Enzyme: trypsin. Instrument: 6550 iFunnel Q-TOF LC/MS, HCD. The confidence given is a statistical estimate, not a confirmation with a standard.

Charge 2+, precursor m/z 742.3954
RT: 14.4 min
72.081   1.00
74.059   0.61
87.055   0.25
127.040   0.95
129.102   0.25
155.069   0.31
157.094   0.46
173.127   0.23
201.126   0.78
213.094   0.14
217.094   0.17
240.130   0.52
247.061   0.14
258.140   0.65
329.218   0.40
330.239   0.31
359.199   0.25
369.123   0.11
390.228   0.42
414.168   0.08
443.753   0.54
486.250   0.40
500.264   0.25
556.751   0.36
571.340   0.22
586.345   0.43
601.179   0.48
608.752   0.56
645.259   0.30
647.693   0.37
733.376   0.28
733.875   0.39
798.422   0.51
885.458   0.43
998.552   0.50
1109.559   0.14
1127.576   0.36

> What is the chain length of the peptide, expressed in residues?
15 residues.

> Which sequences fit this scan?
VTGVEISPDPVVSGK (very strong, 98%)

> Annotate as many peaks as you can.
* 72.081 = imm. V
* 258.140 = b(3)
* 74.059 = imm. T
* 240.130 = b(3)-H2O
* 798.422 = y(8)
* 157.094 = internal-GV
* 586.345 = y(6)
* 885.458 = y(9)
* 390.228 = y(4)
* 486.250 = b(5)
* 733.875 = prec-NH3^2
* 1127.576 = y(11)
* 173.127 = a(2)
* 1109.559 = y(11)-H2O

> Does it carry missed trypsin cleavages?
None.

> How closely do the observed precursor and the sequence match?
m/z calculated: 742.4038. Resulting error: -11.3 ppm.

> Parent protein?
MD-2-related lipid-recognition domain-containing protein (BOLC3T19132H, A0A3P6BJU8), residues 39 to 53.